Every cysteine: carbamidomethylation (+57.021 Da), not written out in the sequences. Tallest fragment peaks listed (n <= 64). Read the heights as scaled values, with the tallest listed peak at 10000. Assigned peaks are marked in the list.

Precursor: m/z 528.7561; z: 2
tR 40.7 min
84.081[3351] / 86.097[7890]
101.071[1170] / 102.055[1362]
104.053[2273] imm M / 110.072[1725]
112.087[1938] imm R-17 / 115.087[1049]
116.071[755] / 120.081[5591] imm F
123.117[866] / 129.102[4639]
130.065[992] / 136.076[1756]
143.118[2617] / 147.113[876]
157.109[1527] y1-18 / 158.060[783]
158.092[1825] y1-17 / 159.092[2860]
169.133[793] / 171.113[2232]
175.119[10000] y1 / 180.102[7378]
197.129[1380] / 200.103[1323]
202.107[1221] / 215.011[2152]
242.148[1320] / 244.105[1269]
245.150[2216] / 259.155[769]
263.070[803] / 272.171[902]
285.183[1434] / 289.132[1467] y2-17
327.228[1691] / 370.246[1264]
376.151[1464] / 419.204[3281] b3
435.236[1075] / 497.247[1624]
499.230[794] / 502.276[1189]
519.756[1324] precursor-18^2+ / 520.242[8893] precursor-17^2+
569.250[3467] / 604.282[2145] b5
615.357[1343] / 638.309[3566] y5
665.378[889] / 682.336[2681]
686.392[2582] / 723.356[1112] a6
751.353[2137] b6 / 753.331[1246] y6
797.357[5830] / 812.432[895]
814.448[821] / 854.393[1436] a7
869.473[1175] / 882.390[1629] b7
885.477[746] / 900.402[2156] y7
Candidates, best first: {"RFDANFMR": "99%"}
Modified residues: none
Chemical formula: C46H69N15O12S
Precursor error: +0.5 ppm
Intensity explained: 38%
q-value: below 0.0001
Organism: Ectocarpus siliculosus
Neutral mass: 1055.498 Da
Order not fixed by the main ion series: A4-N5
Further peaks fit a co-eluting peptide: GLAQAIQQAR (2+), giving b2 171.113, b3 242.148, y4 502.276, y5 615.357, y6 686.392, y7 814.448

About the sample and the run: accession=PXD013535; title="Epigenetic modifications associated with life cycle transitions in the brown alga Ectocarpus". In terms of species, the sample is from Ectocarpus siliculosus. Conditions of this sample: strain: Ec32; material: histones from isolated nuclei; extract: acid-extracted histones, SDS-PAGE gel band, protease digest. The peptides come from proteins digested with trypsin. Measured on Q Exactive HF-X (HCD).